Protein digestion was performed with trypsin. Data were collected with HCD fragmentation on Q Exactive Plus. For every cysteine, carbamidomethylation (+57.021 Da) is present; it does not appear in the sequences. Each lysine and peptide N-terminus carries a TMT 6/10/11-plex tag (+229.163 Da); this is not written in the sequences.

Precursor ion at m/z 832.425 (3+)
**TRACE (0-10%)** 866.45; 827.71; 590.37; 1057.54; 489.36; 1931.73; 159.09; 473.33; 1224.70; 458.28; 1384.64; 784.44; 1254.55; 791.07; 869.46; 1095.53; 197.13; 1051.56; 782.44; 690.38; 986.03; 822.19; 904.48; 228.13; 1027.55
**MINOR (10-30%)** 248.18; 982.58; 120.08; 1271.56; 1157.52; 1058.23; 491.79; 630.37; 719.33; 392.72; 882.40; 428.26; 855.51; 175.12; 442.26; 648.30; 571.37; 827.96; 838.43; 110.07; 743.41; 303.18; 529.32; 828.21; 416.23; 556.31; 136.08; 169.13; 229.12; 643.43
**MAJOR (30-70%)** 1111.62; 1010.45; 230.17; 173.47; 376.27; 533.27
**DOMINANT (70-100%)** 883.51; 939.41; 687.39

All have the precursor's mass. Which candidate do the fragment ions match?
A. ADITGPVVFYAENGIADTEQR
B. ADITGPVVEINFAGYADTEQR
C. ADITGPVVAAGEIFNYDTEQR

B, i.e. ADITGPVVEINFAGYADTEQR. The matched b and y ions number 12 for A, 20 for B and 11 for C.

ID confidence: 99%
Annotated peaks:
120.08: immonium F
136.08: immonium Y
169.13: PV-CO internal
175.12: y1
197.13: PV internal
228.13: IN internal
229.12: DI internal
230.17: whole tag
303.18: y2
416.23: b2
529.32: b3
533.27: y4
630.37: b4
648.30: y5
687.39: b5
719.33: y6
784.44: b6
855.51: a7
882.40: y7
883.51: b7
939.41: y8
982.58: b8
1010.45: y9
1111.62: b9
1157.52: y10
1224.70: b10
1254.55: y11-NH3
1271.56: y11
1384.64: y12